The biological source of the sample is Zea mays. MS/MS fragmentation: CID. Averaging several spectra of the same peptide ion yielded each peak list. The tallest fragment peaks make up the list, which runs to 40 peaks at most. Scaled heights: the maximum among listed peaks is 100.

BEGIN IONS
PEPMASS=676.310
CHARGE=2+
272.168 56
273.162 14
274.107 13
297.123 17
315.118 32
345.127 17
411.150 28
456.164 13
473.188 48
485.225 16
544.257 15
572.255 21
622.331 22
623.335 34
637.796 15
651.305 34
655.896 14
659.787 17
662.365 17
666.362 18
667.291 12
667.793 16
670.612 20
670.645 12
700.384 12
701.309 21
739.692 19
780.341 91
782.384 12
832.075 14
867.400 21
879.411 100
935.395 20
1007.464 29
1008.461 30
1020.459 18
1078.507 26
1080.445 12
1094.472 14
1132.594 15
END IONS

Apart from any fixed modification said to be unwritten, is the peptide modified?
No modification to report.

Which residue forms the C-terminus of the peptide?
Arginine (R).

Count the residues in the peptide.
12 residues.

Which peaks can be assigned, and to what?
272.17 y2, 274.11 b3, 345.13 b4, 456.16 b5-NH3, 473.19 b5, 544.26 a6, 572.26 b6, 651.31 y5, 667.29 parent-H2O++, 667.79 parent-NH3++, 701.31 b7, 780.34 y6, 879.41 y7, 1007.46 y8, 1008.46 y8 13C, 1078.51 y9, 1080.45 b10

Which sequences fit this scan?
{"SADAQVEYTDPR": "99%"}

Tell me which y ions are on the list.
y2, y5, y6, y7, y8 and y9.